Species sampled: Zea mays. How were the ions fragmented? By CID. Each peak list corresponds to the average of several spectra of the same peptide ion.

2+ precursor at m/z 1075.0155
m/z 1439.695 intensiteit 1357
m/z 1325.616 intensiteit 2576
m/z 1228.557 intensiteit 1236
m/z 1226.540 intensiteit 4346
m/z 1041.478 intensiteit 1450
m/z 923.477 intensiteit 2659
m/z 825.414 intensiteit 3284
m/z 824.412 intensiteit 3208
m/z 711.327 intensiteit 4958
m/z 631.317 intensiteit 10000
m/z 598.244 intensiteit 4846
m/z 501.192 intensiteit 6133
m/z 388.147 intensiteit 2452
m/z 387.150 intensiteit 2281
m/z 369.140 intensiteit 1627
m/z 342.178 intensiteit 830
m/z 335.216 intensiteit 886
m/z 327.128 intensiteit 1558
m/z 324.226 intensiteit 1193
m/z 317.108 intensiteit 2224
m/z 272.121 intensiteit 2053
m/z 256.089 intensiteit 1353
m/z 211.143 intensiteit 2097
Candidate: (ac)-AASDNPLLVADFDFPPFDR (highly likely, 90%)
Mods: acetylation on the N-terminus
Elemental formula: C99H141N23O31
Calculated mass: 2148.0164 Da
Cleavages seen: 8 of 18
Order taken from the database: A1-S3, A10-F14, P15-R19
Labelled peaks:
- int PL, 211.143
- b3, 272.121
- int SDN, 317.108
- int PLL, 324.226
- int DNP, 327.128
- int FPP, 342.178
- b4-H2O, 369.140
- b4, 387.150
- int ASDN, 388.147
- b5, 501.192
- b6, 598.244
- y5, 631.317
- b7, 711.327
- b8, 824.412
- b8 13C, 825.414
- b9, 923.477
- y10, 1226.540
- y11, 1325.616